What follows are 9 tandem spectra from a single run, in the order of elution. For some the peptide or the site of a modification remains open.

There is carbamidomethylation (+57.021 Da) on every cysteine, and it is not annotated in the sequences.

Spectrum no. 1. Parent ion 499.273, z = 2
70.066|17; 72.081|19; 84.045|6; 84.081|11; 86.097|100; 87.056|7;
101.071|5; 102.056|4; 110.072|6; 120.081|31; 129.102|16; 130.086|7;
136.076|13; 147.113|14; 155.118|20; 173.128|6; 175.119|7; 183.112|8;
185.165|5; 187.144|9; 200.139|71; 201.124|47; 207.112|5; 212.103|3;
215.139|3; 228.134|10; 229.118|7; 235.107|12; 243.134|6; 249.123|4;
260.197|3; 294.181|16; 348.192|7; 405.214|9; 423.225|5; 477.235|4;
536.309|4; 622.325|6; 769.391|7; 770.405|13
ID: TVPYFKDK
Probability correct: 30%
Fragment assignments: imm. P at 70.066, imm. V at 72.081, imm. K-NH3 at 84.081, imm. F at 120.081, y1-H2O at 129.102, y1-NH3 at 130.086, imm. Y at 136.076, y1 at 147.113, a2 at 173.128, b2-H2O at 183.112, b2 at 201.124

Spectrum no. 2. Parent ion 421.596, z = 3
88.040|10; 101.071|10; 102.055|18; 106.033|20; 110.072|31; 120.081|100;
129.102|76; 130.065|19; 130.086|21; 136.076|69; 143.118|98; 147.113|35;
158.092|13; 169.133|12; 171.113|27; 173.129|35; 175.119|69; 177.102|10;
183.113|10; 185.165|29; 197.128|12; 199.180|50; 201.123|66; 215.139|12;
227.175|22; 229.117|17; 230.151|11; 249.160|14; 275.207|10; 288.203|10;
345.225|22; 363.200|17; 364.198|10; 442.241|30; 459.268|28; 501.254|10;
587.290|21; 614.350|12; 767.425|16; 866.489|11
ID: GIILVYDITKK
Probability correct: 99%
Molecular formula: C60H103N13O16
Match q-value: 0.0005
Taxon: Homo sapiens
Fragment assignments: imm. D at 88.040, y1-H2O at 129.102, y1-NH3 at 130.086, imm. Y at 136.076, a2 at 143.118, y1 at 147.113, b2 at 171.113, y2 at 275.207, y6 at 767.425, y7 at 866.489

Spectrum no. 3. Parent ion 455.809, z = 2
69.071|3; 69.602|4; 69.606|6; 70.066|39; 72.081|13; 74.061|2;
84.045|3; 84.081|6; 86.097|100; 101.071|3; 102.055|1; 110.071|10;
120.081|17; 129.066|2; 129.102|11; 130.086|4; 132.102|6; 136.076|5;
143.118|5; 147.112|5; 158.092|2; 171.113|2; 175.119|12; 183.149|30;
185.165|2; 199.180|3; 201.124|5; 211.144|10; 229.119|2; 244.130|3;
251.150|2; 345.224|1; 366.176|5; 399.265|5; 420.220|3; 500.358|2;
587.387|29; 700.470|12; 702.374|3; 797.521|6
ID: IPISLVLR
Probability correct: 99%
Molecular formula: C43H79N11O10
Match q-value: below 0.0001
Taxon: Homo sapiens
Fragment assignments: imm. P at 70.066, imm. V at 72.081, imm. L/I at 86.097, y1-NH3 at 158.092, y1 at 175.119, a2 at 183.149, IS internal at 201.124, b2 at 211.144, y7²⁺ at 399.265, y4 at 500.358, y5 at 587.387, y6 at 700.470, y7 at 797.521

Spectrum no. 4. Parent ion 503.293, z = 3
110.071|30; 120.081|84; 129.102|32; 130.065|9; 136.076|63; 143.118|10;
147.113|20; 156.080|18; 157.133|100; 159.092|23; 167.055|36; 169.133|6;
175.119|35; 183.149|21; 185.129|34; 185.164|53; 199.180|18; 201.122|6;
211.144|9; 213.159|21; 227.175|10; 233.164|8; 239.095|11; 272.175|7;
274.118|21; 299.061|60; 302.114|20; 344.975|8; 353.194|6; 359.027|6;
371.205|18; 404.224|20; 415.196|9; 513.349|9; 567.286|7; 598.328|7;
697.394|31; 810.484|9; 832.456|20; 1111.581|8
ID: AILVDWLVQVHSK
Probability correct: 99%
Molecular formula: C71H114N18O18
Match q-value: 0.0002
Taxon: Homo sapiens
Fragment assignments: imm. H at 110.071, y1-H2O at 129.102, y1 at 147.113, a2 at 157.133, imm. W at 159.092, b2 at 185.129, y3-H2O at 353.194, y3 at 371.205, y10³⁺ at 404.224, DWL internal at 415.196, y5 at 598.328, y6 at 697.394, y7 at 810.484, y9 at 1111.581

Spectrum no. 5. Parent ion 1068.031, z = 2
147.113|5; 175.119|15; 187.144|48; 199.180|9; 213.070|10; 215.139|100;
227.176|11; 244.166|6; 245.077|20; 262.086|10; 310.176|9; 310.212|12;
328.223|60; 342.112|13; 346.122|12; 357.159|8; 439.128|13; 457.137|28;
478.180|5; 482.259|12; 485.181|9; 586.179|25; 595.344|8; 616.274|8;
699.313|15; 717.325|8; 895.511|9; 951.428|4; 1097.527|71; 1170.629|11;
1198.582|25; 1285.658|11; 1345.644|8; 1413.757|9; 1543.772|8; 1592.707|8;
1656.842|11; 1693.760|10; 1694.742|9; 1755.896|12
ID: no confident match
Some peaks fit a peptide that may have been co-isolated: TIIITCSFTPGSCTLTAYK, 2+, precursor 1067.53. Ions: y1 at 147.113, b2 at 215.139, y2 at 310.176, b3 at 328.223, y4 at 482.259, y5 at 595.344, y10 at 1097.527, y11 at 1198.582, y12 at 1345.644, y14 at 1592.707, y15 at 1693.760

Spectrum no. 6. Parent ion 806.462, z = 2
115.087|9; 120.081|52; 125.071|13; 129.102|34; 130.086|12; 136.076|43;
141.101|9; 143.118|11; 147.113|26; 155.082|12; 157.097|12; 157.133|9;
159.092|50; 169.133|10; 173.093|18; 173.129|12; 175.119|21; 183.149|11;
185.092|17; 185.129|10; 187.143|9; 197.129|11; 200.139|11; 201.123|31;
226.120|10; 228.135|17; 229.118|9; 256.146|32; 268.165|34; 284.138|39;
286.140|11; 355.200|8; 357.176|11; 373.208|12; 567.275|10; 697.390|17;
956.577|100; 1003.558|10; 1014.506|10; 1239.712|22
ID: ATISPWPGTTLNLLK
Probability correct: 90%
Molecular formula: C75H122N18O21
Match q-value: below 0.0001
Taxon: Homo sapiens
Fragment assignments: y1-H2O at 129.102, y1-NH3 at 130.086, y1 at 147.113, b2-H2O at 155.082, imm. W at 159.092, b2 at 173.093, b3-H2O at 268.165, b4-H2O at 355.200, PGTT internal at 357.176, b4 at 373.208, y9 at 956.577, y11 at 1239.712

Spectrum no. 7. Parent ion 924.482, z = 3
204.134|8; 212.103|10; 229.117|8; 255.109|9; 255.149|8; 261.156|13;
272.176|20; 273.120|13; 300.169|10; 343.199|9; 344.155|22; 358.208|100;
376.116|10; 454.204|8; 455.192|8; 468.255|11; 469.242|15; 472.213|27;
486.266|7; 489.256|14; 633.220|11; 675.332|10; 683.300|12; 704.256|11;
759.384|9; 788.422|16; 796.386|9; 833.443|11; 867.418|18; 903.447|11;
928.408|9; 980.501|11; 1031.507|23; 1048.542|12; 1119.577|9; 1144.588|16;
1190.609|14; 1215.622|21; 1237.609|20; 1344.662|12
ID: unknown

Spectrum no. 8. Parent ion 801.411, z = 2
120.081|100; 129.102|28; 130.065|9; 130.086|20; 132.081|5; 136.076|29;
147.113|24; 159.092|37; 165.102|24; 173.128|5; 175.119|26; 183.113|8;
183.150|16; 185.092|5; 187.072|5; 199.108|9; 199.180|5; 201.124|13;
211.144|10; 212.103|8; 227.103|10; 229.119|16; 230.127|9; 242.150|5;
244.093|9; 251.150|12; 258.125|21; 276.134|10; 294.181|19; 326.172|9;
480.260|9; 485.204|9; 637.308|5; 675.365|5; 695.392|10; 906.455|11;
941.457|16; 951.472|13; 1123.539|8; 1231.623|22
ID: AWLPEVMILVCDR
Probability correct: 90%
Molecular formula: C72H116N18O19S2
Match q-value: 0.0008
Taxon: Homo sapiens
Fragment assignments: imm. W at 159.092, y1 at 175.119, a2 at 230.127, b2 at 258.125, PEV internal at 326.172, y7 at 906.455, y10 at 1231.623

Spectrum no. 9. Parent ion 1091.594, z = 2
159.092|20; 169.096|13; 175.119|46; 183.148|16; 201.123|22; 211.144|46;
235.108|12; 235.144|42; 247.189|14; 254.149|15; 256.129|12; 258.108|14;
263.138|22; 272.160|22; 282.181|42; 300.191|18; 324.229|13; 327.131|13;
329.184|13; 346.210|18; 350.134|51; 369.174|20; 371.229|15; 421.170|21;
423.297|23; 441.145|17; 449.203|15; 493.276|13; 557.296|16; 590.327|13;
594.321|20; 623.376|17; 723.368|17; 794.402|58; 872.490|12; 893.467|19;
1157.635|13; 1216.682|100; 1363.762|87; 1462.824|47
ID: VYADASLVFPLLVAETFAQK
Probability correct: 99%
Molecular formula: C104H160N22O29
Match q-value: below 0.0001
Taxon: Homo sapiens
Fragment assignments: PL-CO internal at 183.148, SL internal at 201.123, PL internal at 211.144, YA internal at 235.108, a2 at 235.144, ASL-H2O internal at 254.149, ADA internal at 258.108, b2 at 263.138, ASL internal at 272.160, SLV-H2O internal at 282.181, SLV internal at 300.191, PLL internal at 324.229, y3-NH3 at 329.184, y3 at 346.210, YAD internal at 350.134, ASLV internal at 371.229, YADA internal at 421.170, PLLV internal at 423.297, b4 at 449.203, y4 at 493.276, y5 at 594.321, PLLVAE internal at 623.376, y6 at 723.368, y7 at 794.402, y8 at 893.467, y11 at 1216.682, y12 at 1363.762, y13 at 1462.824

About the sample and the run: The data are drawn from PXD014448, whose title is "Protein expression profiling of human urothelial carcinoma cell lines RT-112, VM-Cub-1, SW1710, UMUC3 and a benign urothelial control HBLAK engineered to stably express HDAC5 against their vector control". The sample analysed here came from Homo sapiens. Conditions of this sample: strain: UM-UC-3; material: cultured cells; genotype: HDAC5 overexpression (lentiviral); health: urothelial carcinoma; medium: DMEM GlutaMAX with 10% fetal calf serum. Proteolytic enzyme: trypsin. Mass spectrometer: Q Exactive. Fragmentation method: HCD.